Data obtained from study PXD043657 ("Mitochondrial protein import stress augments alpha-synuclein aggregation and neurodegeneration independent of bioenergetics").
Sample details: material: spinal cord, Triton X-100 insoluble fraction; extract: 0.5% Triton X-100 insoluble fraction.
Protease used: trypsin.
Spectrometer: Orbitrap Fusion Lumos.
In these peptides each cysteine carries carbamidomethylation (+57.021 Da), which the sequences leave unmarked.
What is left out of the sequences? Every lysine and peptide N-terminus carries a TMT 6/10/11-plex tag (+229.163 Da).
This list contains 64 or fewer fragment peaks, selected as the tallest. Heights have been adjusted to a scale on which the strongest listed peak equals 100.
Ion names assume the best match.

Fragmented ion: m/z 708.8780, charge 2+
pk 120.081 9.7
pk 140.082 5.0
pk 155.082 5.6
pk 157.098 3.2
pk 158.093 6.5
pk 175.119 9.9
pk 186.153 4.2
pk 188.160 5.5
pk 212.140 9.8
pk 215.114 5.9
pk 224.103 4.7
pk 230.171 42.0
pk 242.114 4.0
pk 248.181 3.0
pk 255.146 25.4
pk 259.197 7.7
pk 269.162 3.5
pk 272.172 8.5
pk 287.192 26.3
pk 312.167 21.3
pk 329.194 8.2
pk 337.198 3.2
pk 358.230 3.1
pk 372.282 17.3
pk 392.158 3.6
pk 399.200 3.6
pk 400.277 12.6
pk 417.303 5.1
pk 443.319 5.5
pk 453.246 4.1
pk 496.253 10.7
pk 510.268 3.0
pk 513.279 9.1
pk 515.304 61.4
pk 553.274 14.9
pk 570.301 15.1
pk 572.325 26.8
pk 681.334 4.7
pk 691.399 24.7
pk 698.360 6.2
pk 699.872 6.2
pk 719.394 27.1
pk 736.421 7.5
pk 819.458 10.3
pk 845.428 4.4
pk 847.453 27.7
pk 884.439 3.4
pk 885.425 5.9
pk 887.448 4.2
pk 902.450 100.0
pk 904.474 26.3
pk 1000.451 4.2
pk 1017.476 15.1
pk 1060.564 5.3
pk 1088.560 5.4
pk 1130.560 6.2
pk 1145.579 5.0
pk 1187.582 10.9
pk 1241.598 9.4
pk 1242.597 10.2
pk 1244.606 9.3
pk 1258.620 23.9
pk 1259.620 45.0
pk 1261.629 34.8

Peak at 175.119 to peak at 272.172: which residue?
Difference 97.053, in line with proline (P) (residue mass 97.053).

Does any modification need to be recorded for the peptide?
None.

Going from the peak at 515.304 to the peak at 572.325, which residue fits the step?
The spacing of 57.021 matches glycine (G), whose residue mass is 57.021.

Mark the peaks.
175.119,y1
272.172,y2
329.194,y3
513.279,y5
570.301,y6
698.360,y7
845.428,y8
902.450,y9
1017.476,y10
1130.560,y11
287.192,b1
400.277,b2
515.304,b3
572.325,b4
719.394,b5
847.453,b6
904.474,b7
1088.560,b9
1145.579,b10
158.093,y1-NH3
255.146,y2-NH3
312.167,y3-NH3
399.200,y4-NH3
496.253,y5-NH3
553.274,y6-NH3
681.334,y7-NH3
884.439,y9-H2O
885.425,y9-NH3
1000.451,y10-NH3
887.448,b7-NH3
259.197,a1
372.282,a2
691.399,a5
819.458,a6
1060.564,a9
699.872,precursor-H2O++
155.082,internal GP
224.103,internal GPS-H2O
242.114,internal GPS
120.081,imm. F
230.171,whole tag

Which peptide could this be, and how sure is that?
GLDGFQGPSGPR
Confidence: 99%

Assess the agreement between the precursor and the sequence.
The error is +3.8 ppm relative to the theoretical m/z of 708.8753.

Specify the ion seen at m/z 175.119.
The identity of the m/z 175.119 peak is y1: the last residue (R), charge 1+.

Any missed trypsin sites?
It has none.